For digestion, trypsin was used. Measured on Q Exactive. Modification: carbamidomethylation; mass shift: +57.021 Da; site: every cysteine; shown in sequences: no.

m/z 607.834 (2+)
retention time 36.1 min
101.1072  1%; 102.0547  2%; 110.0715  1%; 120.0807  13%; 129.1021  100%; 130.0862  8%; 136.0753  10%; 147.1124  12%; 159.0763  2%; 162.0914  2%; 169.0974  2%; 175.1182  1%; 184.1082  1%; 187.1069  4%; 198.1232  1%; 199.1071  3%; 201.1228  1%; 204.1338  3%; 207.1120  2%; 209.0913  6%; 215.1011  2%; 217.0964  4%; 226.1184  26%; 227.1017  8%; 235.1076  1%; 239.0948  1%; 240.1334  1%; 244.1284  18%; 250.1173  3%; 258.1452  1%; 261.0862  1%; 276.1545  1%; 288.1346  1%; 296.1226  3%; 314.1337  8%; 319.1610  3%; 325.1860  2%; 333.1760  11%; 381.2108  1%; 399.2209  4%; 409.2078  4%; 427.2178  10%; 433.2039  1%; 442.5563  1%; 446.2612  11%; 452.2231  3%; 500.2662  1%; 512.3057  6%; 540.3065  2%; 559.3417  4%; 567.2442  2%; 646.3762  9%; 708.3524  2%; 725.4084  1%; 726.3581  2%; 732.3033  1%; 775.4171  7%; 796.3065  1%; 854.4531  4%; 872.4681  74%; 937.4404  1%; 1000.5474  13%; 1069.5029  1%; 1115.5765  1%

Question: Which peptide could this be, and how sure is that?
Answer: VDKPESLLGEK
Conf.: 99%
Alternatives: none close

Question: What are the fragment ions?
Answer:
* 129.1021 = y1-H2O
* 872.4681 = y8
* 147.1124 = y1
* 446.2612 = y4
* 333.1760 = y3
* 427.2178 = internal PESL
* 646.3762 = y6
* 314.1337 = internal PES
* 130.0862 = y1-NH3
* 775.4171 = y7
* 559.3417 = y5
* 854.4531 = y8-H2O
* 187.1069 = a2
* 296.1226 = internal PES-H2O
* 325.1860 = b3-H2O
* 102.0547 = imm(E)
* 215.1011 = b2
* 1115.5765 = y10
* 276.1545 = y2
* 258.1452 = y2-H2O
* 101.1072 = imm(K)